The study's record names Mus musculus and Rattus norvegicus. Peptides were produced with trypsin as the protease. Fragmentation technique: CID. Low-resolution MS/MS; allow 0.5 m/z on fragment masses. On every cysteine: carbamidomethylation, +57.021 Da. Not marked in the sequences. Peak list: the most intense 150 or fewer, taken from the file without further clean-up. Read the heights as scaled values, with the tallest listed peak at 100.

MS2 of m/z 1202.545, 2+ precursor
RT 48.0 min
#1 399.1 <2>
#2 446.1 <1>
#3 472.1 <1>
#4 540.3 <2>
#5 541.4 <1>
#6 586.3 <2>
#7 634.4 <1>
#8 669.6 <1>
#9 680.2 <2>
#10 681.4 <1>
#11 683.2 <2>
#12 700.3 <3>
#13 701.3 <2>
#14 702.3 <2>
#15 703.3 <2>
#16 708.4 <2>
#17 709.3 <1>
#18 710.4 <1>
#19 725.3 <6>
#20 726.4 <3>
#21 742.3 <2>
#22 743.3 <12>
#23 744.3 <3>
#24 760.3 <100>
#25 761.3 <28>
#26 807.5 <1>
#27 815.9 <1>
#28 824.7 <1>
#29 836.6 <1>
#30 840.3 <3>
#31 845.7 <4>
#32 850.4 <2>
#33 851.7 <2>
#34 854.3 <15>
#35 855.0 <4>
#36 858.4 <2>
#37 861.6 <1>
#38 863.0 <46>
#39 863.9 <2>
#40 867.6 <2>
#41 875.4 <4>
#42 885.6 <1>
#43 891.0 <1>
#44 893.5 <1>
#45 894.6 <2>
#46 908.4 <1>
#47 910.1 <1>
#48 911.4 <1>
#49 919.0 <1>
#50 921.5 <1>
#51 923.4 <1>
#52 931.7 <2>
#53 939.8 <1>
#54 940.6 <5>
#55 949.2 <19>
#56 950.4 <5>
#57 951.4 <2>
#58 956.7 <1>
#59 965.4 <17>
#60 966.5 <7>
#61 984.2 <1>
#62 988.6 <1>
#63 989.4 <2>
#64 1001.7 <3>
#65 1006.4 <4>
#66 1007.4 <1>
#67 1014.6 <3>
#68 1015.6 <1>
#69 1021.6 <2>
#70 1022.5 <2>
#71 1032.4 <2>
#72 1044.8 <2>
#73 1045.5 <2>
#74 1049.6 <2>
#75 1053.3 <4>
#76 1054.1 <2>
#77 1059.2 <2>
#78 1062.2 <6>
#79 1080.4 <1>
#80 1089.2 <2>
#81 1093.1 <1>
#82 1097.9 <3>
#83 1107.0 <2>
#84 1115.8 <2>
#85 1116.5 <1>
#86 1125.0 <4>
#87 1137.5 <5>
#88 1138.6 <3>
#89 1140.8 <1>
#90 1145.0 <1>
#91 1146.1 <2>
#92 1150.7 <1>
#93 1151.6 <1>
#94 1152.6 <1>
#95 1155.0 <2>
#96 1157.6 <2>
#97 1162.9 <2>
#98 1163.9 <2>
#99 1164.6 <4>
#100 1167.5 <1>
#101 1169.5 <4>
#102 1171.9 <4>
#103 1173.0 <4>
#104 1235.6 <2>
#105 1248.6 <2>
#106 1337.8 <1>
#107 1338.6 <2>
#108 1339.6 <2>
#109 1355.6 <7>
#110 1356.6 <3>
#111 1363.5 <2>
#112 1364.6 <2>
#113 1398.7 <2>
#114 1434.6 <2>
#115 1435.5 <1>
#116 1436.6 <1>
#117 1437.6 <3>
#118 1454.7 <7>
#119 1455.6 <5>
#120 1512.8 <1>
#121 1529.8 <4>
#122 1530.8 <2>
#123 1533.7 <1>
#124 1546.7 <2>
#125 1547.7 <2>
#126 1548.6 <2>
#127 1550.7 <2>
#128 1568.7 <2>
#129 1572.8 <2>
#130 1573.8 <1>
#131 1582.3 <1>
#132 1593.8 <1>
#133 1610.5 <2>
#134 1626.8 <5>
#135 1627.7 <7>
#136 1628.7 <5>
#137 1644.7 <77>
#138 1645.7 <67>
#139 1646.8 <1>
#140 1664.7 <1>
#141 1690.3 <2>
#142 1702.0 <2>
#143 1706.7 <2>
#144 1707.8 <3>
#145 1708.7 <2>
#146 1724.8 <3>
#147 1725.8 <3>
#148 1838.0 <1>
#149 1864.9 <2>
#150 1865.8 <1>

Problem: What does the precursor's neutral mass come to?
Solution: 2403.075 Da, calculated as (m/z − 1.00728) × 2.

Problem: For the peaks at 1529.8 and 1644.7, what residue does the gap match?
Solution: The separation is 114.9, consistent with aspartate (D) at residue mass 115.0.

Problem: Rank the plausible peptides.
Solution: PLAPEGDNRVWYMDGYHNNR (almost certain, 99%)

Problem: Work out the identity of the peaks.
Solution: 540.3 [y4] | 743.3 [y6-NH3] | 744.3 [y6-NH3 isotope] | 760.3 [y6] | 761.3 [y6 isotope] | 854.3 [y13-H2O++ or y13-NH3++] | 863.0 [y13++] | 875.4 [y7] | 949.2 [y15++] | 950.4 [b9] | 951.4 [b9 isotope] | 989.4 [y8-NH3] | 1006.4 [y8] | 1007.4 [y8 isotope] | 1169.5 [y9] | 1355.6 [y10] | 1356.6 [y10 isotope] | 1437.6 [y11-NH3] | 1454.7 [y11] | 1455.6 [y11 isotope] | 1529.8 [b13] | 1530.8 [b13 isotope] | 1626.8 [b14-H2O] | 1627.7 [b14-NH3] | 1628.7 [b14-NH3 isotope] | 1644.7 [b14] | 1645.7 [b14 isotope] | 1706.7 [y13-H2O] | 1707.8 [y13-NH3] | 1708.7 [y13-NH3 isotope] | 1724.8 [y13] | 1725.8 [y13 isotope] | 1864.9 [b16] | 1865.8 [b16 isotope]

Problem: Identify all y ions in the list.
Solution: y4, y6, y7, y8, y9, y10, y11, y13 and y15.

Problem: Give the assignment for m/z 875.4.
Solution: m/z 875.4 is due to y7, that is, the last 7 residues (DGYHNNR), charge 1+.

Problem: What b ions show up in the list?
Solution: b9, b13, b14 and b16.